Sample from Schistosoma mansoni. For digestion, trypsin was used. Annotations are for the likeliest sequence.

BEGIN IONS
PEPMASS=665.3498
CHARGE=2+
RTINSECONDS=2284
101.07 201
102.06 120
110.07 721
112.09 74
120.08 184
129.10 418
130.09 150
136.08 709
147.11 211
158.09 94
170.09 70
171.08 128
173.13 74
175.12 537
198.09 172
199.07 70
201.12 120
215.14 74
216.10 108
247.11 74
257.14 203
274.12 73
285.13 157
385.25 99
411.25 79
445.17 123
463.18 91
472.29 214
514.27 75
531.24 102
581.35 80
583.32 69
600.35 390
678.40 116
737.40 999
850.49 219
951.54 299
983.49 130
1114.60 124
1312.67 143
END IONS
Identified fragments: 101.07 is a1, 110.07 is imm(H), 112.09 is imm(R-NH3), 136.08 is imm(Y), 158.09 is y1-NH3, 175.12 is y1, 198.09 is b2-H2O, 199.07 is b2-NH3, 215.14 is internal-TI, 216.10 is b2, 385.25 is y3, 463.18 is b4-NH3, 472.29 is y4, 583.32 is y5-NH3, 600.35 is y5, 737.40 is y6, 850.49 is y7, 951.54 is y8, 1114.60 is y9
Possible peptides:
1. QSYTIHQSPLR [high]
Modified residues: none
Calculated mass: 1328.6837 Da
Precursor mass error: +1.0 ppm
Explained intensity: 65%
Protein match: Myb-like protein AA (A0A3Q0KHX9)
Protein positions: 80-90
Neutral mass: 1328.685 Da